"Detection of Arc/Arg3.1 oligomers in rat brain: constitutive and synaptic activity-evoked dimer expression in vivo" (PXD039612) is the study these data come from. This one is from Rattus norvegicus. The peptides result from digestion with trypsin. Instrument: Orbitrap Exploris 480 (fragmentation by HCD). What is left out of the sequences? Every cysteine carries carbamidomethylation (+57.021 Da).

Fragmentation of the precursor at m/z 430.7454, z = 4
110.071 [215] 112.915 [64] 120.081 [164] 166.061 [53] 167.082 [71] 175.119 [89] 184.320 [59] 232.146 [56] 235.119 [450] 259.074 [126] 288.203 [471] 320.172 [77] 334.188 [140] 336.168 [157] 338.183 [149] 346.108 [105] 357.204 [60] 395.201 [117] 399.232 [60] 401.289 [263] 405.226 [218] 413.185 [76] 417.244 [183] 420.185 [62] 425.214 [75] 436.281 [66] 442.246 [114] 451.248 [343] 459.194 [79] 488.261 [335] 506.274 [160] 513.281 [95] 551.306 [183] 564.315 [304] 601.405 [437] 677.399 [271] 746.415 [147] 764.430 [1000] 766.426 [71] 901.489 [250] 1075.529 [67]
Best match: PHVATLSLHSLFELR [0.99]
Elemental formula: C79H126N22O21
Calculated monoisotopic mass: 1718.9468 Da
Mass error: +3.3 ppm
Matched intensity: 73%
Cleavages seen: 12 of 14
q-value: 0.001
Measured neutral mass: 1718.952 Da
Residues whose order the peaks leave open: P1-H2, S7-L8
Peak assignments: y1 = 175.119 | y2 = 288.203 | y3 = 417.244 | y4 = 564.315 | y5 = 677.399 | y6 = 764.430 | y7 = 901.489 | y7++ = 451.248 | y9++ = 551.306 | b2 = 235.119 | b3 = 334.188 | b4 = 405.226 | b5 = 506.274 | y3-H2O = 399.232 | y6-H2O = 746.415 | y7-H2O++ = 442.246 | b5-H2O = 488.261 | b10-H2O++ = 513.281 | internal SLH-H2O = 320.172 | internal SLH = 338.183 | internal SLHS = 425.214 | imm. H = 110.071 | imm. F = 120.081